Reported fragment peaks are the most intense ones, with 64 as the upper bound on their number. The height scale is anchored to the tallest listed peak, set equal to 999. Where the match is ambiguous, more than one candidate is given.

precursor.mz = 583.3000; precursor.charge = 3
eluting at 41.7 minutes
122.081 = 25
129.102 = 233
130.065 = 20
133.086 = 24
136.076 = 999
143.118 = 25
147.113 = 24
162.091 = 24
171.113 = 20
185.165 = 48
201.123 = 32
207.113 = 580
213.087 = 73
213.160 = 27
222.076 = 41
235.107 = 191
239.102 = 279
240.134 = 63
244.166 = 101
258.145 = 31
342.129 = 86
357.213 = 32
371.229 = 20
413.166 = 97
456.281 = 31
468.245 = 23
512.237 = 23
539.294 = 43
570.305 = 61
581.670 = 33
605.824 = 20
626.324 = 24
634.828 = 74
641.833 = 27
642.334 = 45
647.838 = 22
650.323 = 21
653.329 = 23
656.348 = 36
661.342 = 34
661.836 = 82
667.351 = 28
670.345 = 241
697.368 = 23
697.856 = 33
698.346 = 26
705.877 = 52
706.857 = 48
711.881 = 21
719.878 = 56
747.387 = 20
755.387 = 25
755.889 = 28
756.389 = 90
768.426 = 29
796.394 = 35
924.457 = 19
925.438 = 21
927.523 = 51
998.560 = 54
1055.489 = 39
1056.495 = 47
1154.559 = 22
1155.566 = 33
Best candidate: KELNKSINPDEAVAYG
Conf.: confident
Modified residues: none; Theoretical neutral mass: 1746.8788 Da; Precursor error: -0.4 ppm; Intensity explained: 50%; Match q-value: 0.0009; Precursor neutral mass: 1746.878 Da
Matched peaks: {"Y immonium": 136.076, "int. AV-CO": 143.118, "int. AV": 171.113, "int. SI": 201.123, "int. PD": 213.087, "y2": 239.102, "b2-H2O": 240.134, "b2": 258.145, "int. PDE": 342.129, "b3": 371.229, "int. PDEA": 413.166, "b4-NH3": 468.245, "int. PDEAV": 512.237, "b10++": 570.305, "b11++": 634.828, "b12-H2O++": 661.342, "b12-NH3++": 661.836, "b12++": 670.345, "b13++": 719.878, "b8": 927.523}
Likely co-fragmented peptide: SFVEKVMQEQGTHPK (3+, m/z 582.30): y1 147.113, b2 235.107, y2 244.166, y5 539.294, y6 667.351, y7 796.394, y8 924.457, y9 1055.489, y10 1154.559

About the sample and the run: Derived from Homo sapiens. Recorded for this sample: material: EBV-transformed B cell line, HLA-DQ peptidome. The peptides were analyzed without enzymatic digestion. Mass spectrometer: Q Exactive. Fragmentation method: HCD.